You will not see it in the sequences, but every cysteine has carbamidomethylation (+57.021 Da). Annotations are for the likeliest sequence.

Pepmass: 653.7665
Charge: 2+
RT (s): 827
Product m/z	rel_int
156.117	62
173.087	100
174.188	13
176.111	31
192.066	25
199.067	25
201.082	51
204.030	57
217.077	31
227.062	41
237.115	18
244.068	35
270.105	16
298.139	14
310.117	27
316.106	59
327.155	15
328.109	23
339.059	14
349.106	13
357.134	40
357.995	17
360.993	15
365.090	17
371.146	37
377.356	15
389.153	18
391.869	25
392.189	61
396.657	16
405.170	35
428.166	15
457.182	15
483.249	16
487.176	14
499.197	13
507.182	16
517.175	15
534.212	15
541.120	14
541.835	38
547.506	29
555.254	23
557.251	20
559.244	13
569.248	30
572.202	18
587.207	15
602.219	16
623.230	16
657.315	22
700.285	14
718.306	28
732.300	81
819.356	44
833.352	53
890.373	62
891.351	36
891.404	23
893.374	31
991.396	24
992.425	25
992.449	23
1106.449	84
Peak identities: y4 (569.248), y5 +Y (732.300), y6 +T (833.352), y7 +G (890.373), y8 +T (991.396), y9 +D (1106.449), b2 +AE (201.082), b3 +D (316.106), y3-NH3 (389.153), a2 (173.087)
First choice: AEDTGTYYCAR
Match probability: 0.90
Other possibilities: none
Formula: C54H79N15O21S
Monoisotopic mass: 1305.5296 Da
Error: -8.5 ppm
Matched intensity: 30%
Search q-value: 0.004
Precursor neutral mass: 1305.518 Da
Stretches of unproven order: A1-E2, Y8-R11

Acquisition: Organism(s): Gallus gallus. Recorded for this sample: strain: Hy-line Brown; material: serum; heat stress: chronic cyclic 27-35 °C; method: nanoLC-MS/MS Q-TOF positive mode. Digest: trypsin.